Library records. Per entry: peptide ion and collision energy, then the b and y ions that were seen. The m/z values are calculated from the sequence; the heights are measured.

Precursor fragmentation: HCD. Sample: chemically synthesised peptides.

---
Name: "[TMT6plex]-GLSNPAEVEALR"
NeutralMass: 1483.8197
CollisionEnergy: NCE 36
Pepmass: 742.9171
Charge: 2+
m_z: [175.119, 287.192, 288.203, 359.240, 400.276, 487.308, 488.283, 587.351, 601.351, 698.403, 716.394, 769.441, 787.431, 884.484, 898.483, 997.552, 998.527, 1085.559, 1126.594, 1197.631, 1198.643, 1310.715]
y: [81, 30, 12, 37, 35, 28, 5, 35, 100, 5, 5, 25, 5, 62, 72, 23, 14, 34, 25, 21, 17, 21]
ion: ["y1", "b1", "y2", "y3", "b2", "b3", "y4", "y5", "b4", "b5", "y6", "b6", "y7", "y8", "b7", "b8", "y9", "y10", "b9", "b10", "y11", "b11"]

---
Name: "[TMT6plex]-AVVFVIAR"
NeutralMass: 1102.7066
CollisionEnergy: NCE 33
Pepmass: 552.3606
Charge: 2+
m_z: [175.119, 246.156, 301.207, 359.240, 400.276, 458.309, 499.344, 605.377, 646.413, 704.445, 745.481, 803.514, 858.565, 929.602]
y: [100, 7, 42, 3, 30, 5, 34, 16, 61, 23, 84, 25, 34, 24]
ion: ["y1", "y2", "b1", "y3", "b2", "y4", "b3", "y5", "b4", "y6", "b5", "y7", "b6", "b7"]

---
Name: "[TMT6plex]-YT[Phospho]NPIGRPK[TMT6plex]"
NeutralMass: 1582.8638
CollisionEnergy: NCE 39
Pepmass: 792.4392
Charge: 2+
m_z: [376.276, 393.234, 448.798, 473.328, 505.819, 574.248, 629.430, 686.451, 896.588, 1010.631]
y: [21, 53, 22, 100, 32, 6, 9, 16, 81, 70]
ion: ["y1", "b1", "y6++", "y2", "y7++", "b2", "y3", "y4", "y6", "y7"]